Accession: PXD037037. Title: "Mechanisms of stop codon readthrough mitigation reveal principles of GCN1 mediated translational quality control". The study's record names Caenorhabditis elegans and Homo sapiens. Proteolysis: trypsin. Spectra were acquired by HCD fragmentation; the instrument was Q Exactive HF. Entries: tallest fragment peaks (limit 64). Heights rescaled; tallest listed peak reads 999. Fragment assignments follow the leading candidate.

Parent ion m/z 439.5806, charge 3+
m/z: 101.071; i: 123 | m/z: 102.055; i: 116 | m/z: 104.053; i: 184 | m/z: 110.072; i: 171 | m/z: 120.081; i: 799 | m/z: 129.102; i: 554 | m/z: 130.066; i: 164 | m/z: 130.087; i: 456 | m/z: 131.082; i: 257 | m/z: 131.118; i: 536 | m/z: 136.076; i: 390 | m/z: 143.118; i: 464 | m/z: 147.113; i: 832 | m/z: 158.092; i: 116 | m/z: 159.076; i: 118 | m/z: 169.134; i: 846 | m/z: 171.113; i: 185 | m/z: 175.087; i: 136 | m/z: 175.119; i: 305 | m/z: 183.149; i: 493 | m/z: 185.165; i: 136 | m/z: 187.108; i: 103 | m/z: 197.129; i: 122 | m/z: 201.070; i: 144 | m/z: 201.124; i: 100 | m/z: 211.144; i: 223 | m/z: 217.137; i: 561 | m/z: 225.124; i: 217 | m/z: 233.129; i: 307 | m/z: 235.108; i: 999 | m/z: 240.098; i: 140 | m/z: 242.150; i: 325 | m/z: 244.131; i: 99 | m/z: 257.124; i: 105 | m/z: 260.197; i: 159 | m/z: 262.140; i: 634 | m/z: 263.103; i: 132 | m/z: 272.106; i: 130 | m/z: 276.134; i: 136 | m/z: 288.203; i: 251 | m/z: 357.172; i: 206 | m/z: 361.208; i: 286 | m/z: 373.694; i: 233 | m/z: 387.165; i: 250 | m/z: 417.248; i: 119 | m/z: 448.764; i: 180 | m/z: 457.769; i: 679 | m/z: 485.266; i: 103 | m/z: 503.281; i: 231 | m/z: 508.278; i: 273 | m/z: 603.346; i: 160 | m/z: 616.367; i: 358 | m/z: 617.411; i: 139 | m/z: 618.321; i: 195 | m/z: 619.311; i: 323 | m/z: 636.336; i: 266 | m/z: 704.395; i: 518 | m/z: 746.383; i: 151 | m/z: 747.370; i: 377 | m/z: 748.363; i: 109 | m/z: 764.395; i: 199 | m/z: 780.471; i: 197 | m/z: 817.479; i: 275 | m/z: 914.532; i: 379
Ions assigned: {"y7^2": 457.769, "a2": 217.137, "y5": 704.395, "y7": 914.532, "y1": 175.119, "y6": 817.479, "y2": 288.203, "Imm-M": 104.053, "y7-H2O^2": 448.764, "y4": 603.346, "y3": 417.248, "Imm-E": 102.055, "y1-NH3": 158.092}
Match: IMSAPLTK[Carboxymethyl]ELR 0.75